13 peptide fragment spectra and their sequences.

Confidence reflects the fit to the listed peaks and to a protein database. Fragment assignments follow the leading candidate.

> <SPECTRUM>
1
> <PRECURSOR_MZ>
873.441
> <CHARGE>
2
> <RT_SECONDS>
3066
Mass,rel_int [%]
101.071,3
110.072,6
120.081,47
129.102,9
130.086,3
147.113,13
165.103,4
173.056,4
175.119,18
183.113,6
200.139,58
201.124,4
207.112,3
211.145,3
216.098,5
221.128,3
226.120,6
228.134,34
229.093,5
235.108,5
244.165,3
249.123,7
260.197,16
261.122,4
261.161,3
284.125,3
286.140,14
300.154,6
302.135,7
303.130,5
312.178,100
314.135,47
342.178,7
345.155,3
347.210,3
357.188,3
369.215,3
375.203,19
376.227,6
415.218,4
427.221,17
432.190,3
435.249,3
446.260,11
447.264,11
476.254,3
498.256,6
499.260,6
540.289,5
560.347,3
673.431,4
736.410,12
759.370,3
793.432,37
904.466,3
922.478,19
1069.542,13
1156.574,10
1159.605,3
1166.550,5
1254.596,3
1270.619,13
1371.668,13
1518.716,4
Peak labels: y1+ = 175.12, y2+ = 312.18, y4+ = 540.29, y6+ = 736.41, y7+ = 793.43, y8+ = 922.48, y9+ = 1069.54, y10+ = 1156.57, y11+ = 1270.62, y12+ = 1371.67, b2+ = 228.13, b3+ = 375.20, b4+ = 476.25, y8-H2O+ = 904.47, a2+ = 200.14, a3+ = 347.21, int. SF-CO = 207.11, int. TN = 216.10, int. FT-CO = 221.13, int. SF = 235.11, int. FT = 249.12, int. LF = 261.16, int. EGP = 284.13, int. TNS = 303.13, Imm-H = 110.07, Imm-F = 120.08
Call: NLFTNSFEGPVLDHR (99%)

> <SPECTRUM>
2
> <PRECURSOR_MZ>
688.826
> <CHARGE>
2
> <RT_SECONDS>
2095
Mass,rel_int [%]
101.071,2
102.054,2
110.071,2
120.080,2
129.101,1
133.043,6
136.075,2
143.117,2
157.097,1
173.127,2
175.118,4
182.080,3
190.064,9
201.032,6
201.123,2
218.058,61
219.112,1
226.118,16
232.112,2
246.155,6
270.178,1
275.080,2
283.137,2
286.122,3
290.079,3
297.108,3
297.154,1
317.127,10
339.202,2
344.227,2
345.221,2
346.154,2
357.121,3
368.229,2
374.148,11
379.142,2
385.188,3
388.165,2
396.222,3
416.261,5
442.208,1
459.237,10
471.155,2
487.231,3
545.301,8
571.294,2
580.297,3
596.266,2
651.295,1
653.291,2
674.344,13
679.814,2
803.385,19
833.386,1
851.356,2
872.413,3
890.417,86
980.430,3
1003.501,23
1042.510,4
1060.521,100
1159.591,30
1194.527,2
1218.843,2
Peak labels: y1+ = 175.12, y2+ = 246.16, y3+ = 345.22, y4+ = 416.26, y5+ = 545.30, y6+ = 674.34, y7+ = 803.39, y8+ = 890.42, y9+ = 1003.50, y10+ = 1060.52, y11+ = 1159.59, y11++ = 580.30, b2+ = 218.06, b3+ = 317.13, b4+ = 374.15, b5+ = 487.23, y8-H2O+ = 872.41, y10-H2O+ = 1042.51, y11-H2O++ = 571.29, a2+ = 190.06, a4+ = 346.15, a5+ = 459.24, p-H2O++ = 679.81, int. VG-CO = 129.10, int. VG = 157.10, int. LS-CO = 173.13, int. LS = 201.12, int. VGL = 270.18, Imm-E = 102.05, Imm-C(cam) = 133.04
Call: GC[Carbamidomethyl]VGLSEEEAVAR (99%)

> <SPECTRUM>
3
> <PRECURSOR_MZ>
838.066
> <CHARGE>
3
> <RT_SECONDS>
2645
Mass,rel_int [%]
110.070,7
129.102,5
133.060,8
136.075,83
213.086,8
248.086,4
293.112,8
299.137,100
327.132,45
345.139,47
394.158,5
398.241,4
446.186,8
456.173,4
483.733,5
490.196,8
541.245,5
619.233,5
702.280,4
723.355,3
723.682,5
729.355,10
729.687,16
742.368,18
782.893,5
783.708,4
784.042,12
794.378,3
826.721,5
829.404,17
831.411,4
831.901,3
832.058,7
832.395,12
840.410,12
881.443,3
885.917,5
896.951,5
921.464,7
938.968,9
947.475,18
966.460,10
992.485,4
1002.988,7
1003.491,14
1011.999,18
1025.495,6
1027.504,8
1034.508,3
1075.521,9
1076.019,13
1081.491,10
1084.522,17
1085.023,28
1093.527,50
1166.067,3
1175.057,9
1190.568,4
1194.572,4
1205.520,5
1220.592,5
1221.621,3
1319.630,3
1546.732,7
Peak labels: y1+ = 133.06, y2+ = 248.09, y3+ = 345.14, y4+ = 446.19, y7+ = 742.37, y8+ = 829.40, y9+ = 966.46, y9++ = 483.73, y10+ = 1081.49, y10++ = 541.25, y11+ = 1194.57, y14++ = 782.89, y15++ = 840.41, y16++ = 896.95, y17++ = 947.48, y18++ = 1012.00, y19++ = 1093.53, y19+++ = 729.36, y20++ = 1175.06, y20+++ = 783.71, b2+ = 327.13, b3+ = 490.20, b4+ = 619.23, b9+ = 1205.52, b12+ = 1546.73, b14++ = 885.92, b18++ = 1084.52, b20++ = 1190.57, y15-H2O++ = 831.41, y15-NH3++ = 831.90, y17-NH3++ = 938.97, y18-H2O++ = 1002.99, y18-NH3++ = 1003.49, y19-NH3++ = 1085.02, y20-H2O++ = 1166.07, b5-H2O+ = 702.28, b17-NH3++ = 1025.50, b18-H2O++ = 1075.52, b18-NH3++ = 1076.02, a2+ = 299.14, p-H2O+++ = 832.06, p-NH3+++ = 832.40, int. PD = 213.09, int. YE = 293.11, int. YET = 394.16, int. PKAT = 398.24, int. YYE = 456.17, Imm-H = 110.07, Imm-Y = 136.08, y19+++ isotope = 729.69, y20+++ isotope = 784.04
Call: YYYETIDKELIDHSPKATPDN (99%)

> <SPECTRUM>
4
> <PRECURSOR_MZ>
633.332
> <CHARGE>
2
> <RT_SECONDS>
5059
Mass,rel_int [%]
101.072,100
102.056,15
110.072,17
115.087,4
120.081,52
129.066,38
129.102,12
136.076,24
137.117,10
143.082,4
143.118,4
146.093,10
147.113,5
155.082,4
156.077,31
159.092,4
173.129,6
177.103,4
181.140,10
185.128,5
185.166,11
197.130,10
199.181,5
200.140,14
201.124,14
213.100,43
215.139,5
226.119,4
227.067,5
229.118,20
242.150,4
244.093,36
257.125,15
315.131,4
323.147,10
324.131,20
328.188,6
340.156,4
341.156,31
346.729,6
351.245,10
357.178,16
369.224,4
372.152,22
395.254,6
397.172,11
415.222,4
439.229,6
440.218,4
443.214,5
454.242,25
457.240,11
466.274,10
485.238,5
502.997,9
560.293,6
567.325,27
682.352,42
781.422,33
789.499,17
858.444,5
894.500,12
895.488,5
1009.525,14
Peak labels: y1+ = 156.08, y2+ = 213.10, y3+ = 341.16, y4+ = 454.24, y5+ = 567.33, y6+ = 682.35, y7+ = 781.42, y8+ = 894.50, y9+ = 1009.53, b2+ = 129.07, b3+ = 257.13, b4+ = 372.15, b5+ = 485.24, y3-H2O+ = 323.15, y3-NH3+ = 324.13, y10-H2O++ = 560.29, a2+ = 101.07, a5+ = 457.24, int. DL-CO = 201.12, int. DL = 229.12, int. LQ = 242.15, int. QD = 244.09, int. AQD = 315.13, int. DLV = 328.19, int. QDL = 357.18, int. DLVD = 443.21, Imm-H = 110.07
Call: GAQDLVDILQGH (99%)

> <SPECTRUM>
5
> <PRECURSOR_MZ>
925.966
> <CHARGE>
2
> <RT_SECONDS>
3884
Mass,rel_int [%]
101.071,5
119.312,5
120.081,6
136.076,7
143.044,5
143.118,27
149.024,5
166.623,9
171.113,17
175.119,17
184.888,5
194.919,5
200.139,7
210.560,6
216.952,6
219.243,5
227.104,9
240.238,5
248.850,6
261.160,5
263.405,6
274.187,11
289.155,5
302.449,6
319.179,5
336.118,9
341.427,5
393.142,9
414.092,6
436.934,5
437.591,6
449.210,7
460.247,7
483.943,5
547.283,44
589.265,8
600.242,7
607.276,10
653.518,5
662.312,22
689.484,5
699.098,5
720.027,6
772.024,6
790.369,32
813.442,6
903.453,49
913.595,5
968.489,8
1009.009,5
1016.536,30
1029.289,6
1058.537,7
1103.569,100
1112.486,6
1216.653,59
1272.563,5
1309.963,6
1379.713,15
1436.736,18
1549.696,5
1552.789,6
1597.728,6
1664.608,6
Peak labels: y1+ = 175.12, y2+ = 274.19, y4+ = 460.25, y5+ = 547.28, y6+ = 662.31, y7+ = 790.37, y8+ = 903.45, y9+ = 1016.54, y10+ = 1103.57, y11+ = 1216.65, y12+ = 1379.71, y13+ = 1436.74, b2+ = 171.11, a2+ = 143.12, int. DGY = 336.12, Imm-Q = 101.07, Imm-Y = 136.08
Call: GIQ[Deamidated]DGYLSLLQDSGEVR (95%)

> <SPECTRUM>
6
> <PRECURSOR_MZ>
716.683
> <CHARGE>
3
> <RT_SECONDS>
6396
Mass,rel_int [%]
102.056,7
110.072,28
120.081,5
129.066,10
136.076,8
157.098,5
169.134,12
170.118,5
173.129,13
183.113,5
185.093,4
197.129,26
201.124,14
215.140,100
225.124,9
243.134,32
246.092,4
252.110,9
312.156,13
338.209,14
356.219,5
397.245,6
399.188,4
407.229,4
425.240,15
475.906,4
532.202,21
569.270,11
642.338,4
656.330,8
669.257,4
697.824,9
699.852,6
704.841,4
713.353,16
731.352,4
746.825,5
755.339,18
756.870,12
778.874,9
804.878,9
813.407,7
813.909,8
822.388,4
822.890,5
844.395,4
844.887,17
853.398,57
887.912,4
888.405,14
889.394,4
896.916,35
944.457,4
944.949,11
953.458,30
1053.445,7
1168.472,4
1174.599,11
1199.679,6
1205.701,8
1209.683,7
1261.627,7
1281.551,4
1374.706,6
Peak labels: y4+ = 532.20, y5+ = 669.26, y8+ = 1053.45, y9+ = 1168.47, y10+ = 1281.55, y11++ = 697.82, y12++ = 755.34, y13++ = 804.88, y14++ = 853.40, y15++ = 896.92, y16++ = 953.46, b2+ = 243.13, b3+ = 356.22, y12-NH3++ = 746.83, y14-H2O++ = 844.40, y14-NH3++ = 844.89, y15-H2O++ = 887.91, y15-NH3++ = 888.41, y16-H2O++ = 944.46, y16-NH3++ = 944.95, b2-H2O+ = 225.12, b3-H2O+ = 338.21, b4-H2O+ = 425.24, a1+ = 102.06, a2+ = 215.14, int. SP-CO = 157.10, int. PV-CO = 169.13, int. LS-CO = 173.13, int. LS-H2O = 183.11, int. SP = 185.09, int. PV = 197.13, int. LS = 201.12, int. NM = 246.09, int. NH = 252.11, int. PVD = 312.16, int. LSPV = 397.25, int. SPVD = 399.19, Imm-H = 110.07
Call: EILSPVDIIDRNNHHNMM (99%)

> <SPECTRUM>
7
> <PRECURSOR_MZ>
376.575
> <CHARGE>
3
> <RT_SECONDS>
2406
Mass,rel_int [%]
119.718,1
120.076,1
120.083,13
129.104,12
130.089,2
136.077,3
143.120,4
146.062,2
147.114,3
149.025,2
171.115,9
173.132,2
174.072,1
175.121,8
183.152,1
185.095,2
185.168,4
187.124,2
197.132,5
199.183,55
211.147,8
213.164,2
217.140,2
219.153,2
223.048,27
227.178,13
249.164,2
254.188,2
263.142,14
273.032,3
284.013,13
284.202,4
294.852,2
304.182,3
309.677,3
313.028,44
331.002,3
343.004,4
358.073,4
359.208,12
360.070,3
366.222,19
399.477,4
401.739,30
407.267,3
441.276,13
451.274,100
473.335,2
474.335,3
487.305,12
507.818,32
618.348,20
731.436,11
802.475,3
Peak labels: y1+ = 175.12, y4+ = 487.31, y5+ = 618.35, y5++ = 309.68, y6+ = 731.44, y6++ = 366.22, y7+ = 802.48, y7++ = 401.74, y8++ = 451.27, y9++ = 507.82, b2+ = 227.18, a2+ = 199.18, int. VA = 171.12
Call: LLVALMGVRR (99%)

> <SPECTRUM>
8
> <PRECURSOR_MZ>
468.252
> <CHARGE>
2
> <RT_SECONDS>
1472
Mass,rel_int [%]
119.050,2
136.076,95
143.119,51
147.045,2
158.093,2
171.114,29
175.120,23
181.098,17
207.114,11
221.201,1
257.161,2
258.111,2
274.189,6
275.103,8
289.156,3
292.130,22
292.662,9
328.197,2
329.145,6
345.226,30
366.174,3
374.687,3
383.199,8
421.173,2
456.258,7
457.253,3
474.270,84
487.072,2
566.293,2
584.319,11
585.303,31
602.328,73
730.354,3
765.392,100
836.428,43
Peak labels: y1+ = 175.12, y2+ = 274.19, y3+ = 345.23, y4+ = 474.27, y5+ = 602.33, y6+ = 765.39, y6++ = 383.20, y7+ = 836.43, b2+ = 171.11, y1-NH3+ = 158.09, y2-NH3+ = 257.16, y3-NH3+ = 328.20, y4-H2O+ = 456.26, y5-H2O+ = 584.32, y5-NH3+ = 585.30, y5-H2O++ = 292.66, y6-NH3++ = 374.69, a2+ = 143.12, int. QE = 258.11, int. YQ = 292.13, int. QEA = 329.15, int. YQE = 421.17, Imm-Y = 136.08
Call: VAYQEAVR (99%)

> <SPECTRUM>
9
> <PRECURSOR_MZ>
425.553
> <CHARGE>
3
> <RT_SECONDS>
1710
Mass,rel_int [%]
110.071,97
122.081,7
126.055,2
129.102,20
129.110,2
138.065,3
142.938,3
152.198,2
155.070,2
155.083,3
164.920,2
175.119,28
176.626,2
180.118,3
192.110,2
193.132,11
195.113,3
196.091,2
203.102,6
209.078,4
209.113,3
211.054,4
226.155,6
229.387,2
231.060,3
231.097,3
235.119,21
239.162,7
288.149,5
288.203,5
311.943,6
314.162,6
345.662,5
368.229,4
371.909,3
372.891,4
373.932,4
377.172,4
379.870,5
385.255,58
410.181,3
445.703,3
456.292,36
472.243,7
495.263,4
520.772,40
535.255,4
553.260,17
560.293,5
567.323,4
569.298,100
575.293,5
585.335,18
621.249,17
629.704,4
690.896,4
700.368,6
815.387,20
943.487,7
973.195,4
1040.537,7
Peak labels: y1+ = 175.12, y2+ = 288.20, y3+ = 385.26, y3++ = 193.13, y4+ = 456.29, y5+ = 585.34, y6+ = 700.37, y7+ = 815.39, y8+ = 943.49, y8++ = 472.24, y9+ = 1040.54, y9++ = 520.77, y10++ = 569.30, y10+++ = 379.87, b2+ = 235.12, b5+ = 575.29, b5++ = 288.15, b6++ = 345.66, b7++ = 410.18, b8++ = 445.70, y3-NH3+ = 368.23, y5-H2O+ = 567.32, y10-H2O++ = 560.29, b3-H2O+ = 314.16, int. PP = 195.11, int. PK = 226.16, int. DD = 231.06, int. PPKDD = 553.26, Imm-H = 110.07
Call: HPPKDDEAPLR (99%)

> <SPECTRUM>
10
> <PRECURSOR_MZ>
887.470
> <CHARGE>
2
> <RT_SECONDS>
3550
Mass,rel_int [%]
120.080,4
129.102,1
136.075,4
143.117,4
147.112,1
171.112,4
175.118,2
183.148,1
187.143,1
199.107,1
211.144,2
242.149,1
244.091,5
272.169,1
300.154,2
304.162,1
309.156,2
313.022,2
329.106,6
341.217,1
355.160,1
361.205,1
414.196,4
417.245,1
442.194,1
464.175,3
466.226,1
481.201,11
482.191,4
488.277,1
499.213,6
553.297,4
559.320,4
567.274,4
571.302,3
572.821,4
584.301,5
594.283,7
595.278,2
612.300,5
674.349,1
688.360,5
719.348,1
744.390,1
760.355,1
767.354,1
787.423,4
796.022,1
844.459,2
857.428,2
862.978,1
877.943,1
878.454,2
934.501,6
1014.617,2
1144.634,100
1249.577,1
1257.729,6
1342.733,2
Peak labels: y1+ = 175.12, y2+ = 304.16, y3+ = 417.25, y4+ = 488.28, y5+ = 559.32, y6+ = 688.36, y7+ = 787.42, y8+ = 934.50, y10+ = 1144.63, y10++ = 572.82, y11+ = 1257.73, p-H2O++ = 878.45, int. IP-CO = 183.15, int. IP = 211.14, int. DQ = 244.09, int. VEA = 300.15, Imm-F = 120.08
Call: IDQC[Carbamidomethyl]IPLFVEAALER (90%)

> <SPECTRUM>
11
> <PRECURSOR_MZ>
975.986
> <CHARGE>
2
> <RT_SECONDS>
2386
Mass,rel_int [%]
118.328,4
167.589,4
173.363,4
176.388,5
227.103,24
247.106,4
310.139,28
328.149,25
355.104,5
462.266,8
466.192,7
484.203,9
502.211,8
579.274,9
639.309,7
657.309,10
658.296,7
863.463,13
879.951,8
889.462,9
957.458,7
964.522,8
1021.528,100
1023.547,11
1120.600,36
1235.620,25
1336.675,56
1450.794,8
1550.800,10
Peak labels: y4+ = 462.27, y8+ = 863.46, y9+ = 964.52, y10+ = 1021.53, y11+ = 1120.60, y12+ = 1235.62, y13+ = 1336.68, y15+ = 1550.80, b5+ = 502.21, y17-H2O++ = 879.95, b5-H2O+ = 484.20, int. PE = 227.10, int. PET-H2O = 310.14, int. PET = 328.15, int. PETLTD = 657.31
Call: SSPETLTDVGTSSQVSSLR (99%)

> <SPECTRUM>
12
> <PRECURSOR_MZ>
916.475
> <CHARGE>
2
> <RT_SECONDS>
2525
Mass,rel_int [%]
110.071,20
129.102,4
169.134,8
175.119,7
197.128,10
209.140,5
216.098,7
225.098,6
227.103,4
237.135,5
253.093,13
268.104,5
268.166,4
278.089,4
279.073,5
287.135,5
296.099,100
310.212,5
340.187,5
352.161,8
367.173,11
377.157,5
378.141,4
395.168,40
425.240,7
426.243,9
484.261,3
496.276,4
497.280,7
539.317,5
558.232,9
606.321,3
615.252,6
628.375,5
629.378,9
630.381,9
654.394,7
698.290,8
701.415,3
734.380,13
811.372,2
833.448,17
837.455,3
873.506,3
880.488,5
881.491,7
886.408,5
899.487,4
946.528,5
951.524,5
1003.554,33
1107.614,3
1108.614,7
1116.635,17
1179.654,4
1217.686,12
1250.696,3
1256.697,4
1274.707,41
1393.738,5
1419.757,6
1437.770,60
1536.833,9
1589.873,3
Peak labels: y1+ = 175.12, y5+ = 606.32, y7+ = 734.38, y8+ = 833.45, y9+ = 946.53, y10+ = 1003.55, y11+ = 1116.64, y12+ = 1217.69, y13+ = 1274.71, y14+ = 1437.77, y15+ = 1536.83, y16++ = 837.46, b2+ = 296.10, b3+ = 395.17, b4+ = 558.23, b5+ = 615.25, b8+ = 886.41, y13-H2O+ = 1256.70, y14-H2O+ = 1419.76, b2-H2O+ = 278.09, b3-H2O+ = 377.16, b6-H2O+ = 698.29, b7-H2O+ = 811.37, a2+ = 268.10, a3+ = 367.17, int. HV-CO = 209.14, int. HV = 237.14, Imm-H = 110.07
Call: [Carbamyl]-DHVYGTLGIVGATTTQR (99%)

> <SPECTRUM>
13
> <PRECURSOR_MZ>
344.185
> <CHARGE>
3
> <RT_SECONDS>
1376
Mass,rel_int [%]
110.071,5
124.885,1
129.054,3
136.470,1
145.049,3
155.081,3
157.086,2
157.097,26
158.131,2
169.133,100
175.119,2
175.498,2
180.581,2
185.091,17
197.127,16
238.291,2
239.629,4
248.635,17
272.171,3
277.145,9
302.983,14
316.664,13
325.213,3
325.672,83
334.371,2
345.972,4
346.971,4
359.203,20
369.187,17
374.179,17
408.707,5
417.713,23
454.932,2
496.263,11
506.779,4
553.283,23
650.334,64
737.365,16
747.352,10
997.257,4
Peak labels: y1+ = 175.12, y2+ = 272.17, y3+ = 359.20, y4+ = 496.26, y4++ = 248.64, y5+ = 553.28, y5++ = 277.15, y6+ = 650.33, y6++ = 325.67, y7+ = 737.37, y7++ = 369.19, y8++ = 417.71, b2+ = 197.13, y4-H2O++ = 239.63, y6-H2O++ = 316.66, y8-H2O++ = 408.71, a2+ = 169.13, int. PG = 155.08, int. PS-CO = 157.10, int. PS = 185.09, Imm-H = 110.07
Call: PVPSPGHSPR (99%)

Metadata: In terms of species, the sample is from Homo sapiens. Ions fragmented via HCD.